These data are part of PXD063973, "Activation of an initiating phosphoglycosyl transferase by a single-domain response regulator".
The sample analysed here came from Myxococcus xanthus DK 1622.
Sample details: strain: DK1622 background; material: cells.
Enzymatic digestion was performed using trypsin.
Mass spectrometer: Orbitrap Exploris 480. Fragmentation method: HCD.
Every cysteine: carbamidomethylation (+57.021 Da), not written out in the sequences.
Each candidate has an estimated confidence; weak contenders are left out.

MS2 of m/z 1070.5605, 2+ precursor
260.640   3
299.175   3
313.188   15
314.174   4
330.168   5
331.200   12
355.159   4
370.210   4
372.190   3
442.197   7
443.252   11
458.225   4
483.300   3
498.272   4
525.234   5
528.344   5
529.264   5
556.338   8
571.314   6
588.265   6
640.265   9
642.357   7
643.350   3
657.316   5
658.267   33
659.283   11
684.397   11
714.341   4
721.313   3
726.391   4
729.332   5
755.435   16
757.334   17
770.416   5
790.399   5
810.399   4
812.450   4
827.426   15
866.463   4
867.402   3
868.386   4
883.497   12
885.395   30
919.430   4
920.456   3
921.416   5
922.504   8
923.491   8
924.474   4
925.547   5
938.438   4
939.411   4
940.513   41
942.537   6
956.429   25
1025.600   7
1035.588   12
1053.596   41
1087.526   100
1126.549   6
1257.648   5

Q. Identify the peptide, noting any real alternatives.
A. LITDLQAQGIPAEGSTDVQAL
Chance of being right: 0.99

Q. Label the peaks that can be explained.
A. 299.18 int(QGI), 313.19 y3-H2O, 314.17 y3-NH3, 330.17 int(ITD), 331.20 y3, 370.21 int(AQGI), 442.20 int(PAEGS), 443.25 b4, 458.23 int(TDLQ), 528.34 a5, 556.34 b5, 684.40 b6, 755.44 b7, 790.40 y8, 866.46 b8-NH3, 883.50 b8, 922.50 b9-H2O, 923.49 b9-NH3, 940.51 b9, 1025.60 a10, 1035.59 b10-H2O, 1053.60 b10, 1087.53 y11, 1257.65 y13

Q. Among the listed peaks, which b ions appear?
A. b4, b5, b6, b7, b8, b9 and b10.

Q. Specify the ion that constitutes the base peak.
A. m/z: 1087.526 | Ion: y11 | Description: the last 11 residues (PAEGSTDVQAL), charge 1+

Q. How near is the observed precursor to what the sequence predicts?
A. The m/z calculates to 1070.5602, so the error is +0.2 ppm.